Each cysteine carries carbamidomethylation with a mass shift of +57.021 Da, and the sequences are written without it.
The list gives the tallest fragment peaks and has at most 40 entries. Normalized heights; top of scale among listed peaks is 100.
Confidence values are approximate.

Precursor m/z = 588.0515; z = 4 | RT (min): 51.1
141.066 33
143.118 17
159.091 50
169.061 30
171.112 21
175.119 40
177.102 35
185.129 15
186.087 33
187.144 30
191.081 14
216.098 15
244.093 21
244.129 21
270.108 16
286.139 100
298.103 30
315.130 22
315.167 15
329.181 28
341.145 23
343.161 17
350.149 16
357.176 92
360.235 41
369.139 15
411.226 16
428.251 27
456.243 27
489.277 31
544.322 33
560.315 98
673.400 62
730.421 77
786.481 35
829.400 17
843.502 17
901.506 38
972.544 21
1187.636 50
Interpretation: ANEAYWADKISQADLLAEGKR
Assignment confidence: secure
Monoisotopic mass: 2348.1761 Da
Precursor error: +0.3 ppm
Share of listed intensity explained: 56%
Cleavages seen: 11 of 20
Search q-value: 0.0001
Protein match: 5-methyltetrahydropteroyltriglutamate--homocysteine S-methyltransferase (MMYC01_210175, A0A175VRB1)
Taxon: Madurella mycetomatis
Ions assigned: {"175.119": "y(1)", "360.235": "y(3)", "489.277": "y(4)", "560.315": "y(5)", "673.400": "y(6)", "786.481": "y(7)", "901.506": "y(8)", "972.544": "y(9)", "1187.636": "y(11)", "186.087": "b(2)", "315.130": "b(3)", "169.061": "b(2)-NH3", "298.103": "b(3)-NH3", "369.139": "b(4)-NH3", "185.129": "internal LA", "216.098": "internal SQ", "244.093": "internal NE", "244.129": "internal DK", "315.167": "internal ADK", "329.181": "internal ISQ", "350.149": "internal YW", "428.251": "internal ADKI", "159.091": "W immonium"}

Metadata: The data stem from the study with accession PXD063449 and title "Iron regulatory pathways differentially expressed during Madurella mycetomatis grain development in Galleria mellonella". The biological source of the sample is Madurella mycetomatis. Experimental condition: strain: MM55; material: mycelia; treatment: iron limitation; time: 7 days; medium: iron-deplete yeast nitrogen base with glucose and glutamine, pH 6.5; extract: SDS lysate, FASP tryptic digest. Digestion was done with trypsin. MS instrument: Q Exactive | fragmentation: HCD.